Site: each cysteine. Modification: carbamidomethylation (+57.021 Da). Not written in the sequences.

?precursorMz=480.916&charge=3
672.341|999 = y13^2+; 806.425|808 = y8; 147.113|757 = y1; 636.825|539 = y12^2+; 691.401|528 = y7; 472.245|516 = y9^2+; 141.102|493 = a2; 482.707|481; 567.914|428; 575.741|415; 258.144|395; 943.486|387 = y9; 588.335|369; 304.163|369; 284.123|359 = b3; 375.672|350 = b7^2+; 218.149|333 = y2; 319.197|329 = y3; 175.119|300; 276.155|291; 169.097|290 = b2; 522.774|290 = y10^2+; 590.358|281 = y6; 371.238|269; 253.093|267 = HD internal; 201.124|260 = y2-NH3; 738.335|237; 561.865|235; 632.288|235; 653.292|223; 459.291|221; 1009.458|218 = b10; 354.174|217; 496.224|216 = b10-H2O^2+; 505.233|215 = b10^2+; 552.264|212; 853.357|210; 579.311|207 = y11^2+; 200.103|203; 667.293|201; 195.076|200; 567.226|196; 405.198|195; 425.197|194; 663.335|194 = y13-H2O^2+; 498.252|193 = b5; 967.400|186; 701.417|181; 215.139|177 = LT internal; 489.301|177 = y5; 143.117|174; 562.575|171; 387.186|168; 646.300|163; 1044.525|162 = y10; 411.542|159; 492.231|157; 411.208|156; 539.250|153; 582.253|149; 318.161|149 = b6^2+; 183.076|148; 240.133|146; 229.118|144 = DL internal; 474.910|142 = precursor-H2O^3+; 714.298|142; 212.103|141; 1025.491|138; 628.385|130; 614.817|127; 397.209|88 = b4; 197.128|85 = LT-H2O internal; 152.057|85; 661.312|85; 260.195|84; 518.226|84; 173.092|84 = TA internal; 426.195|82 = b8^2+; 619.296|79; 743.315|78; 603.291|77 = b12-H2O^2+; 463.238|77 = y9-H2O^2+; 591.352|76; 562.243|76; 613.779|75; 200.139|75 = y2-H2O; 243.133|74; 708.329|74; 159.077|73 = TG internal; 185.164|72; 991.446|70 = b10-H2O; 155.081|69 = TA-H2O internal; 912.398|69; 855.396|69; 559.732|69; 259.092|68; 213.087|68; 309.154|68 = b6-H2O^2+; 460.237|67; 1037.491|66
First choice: PADLTHDTTGLTAK
Confidence in the match: firm
Mods: none
Chemical formula: C61H101N17O23
Monoisotopic mass: 1439.7256 Da
Share of listed intensity explained: 51%
Backbone bonds with an ion: 13 of 13
Protein: Neudesin (NENF, Q9UMX5)
Position in protein: 107-120
Taxon: Homo sapiens
Observed mass: 1439.726 Da
Stretches of unproven order: none

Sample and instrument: The biological source of the sample is Homo sapiens. Experimental condition: strain: NB4; material: cells; medium: RPMI-1640; method: label-free nanoLC-MS/MS, Q Exactive, Top10 HCD. Precursor fragmentation: HCD.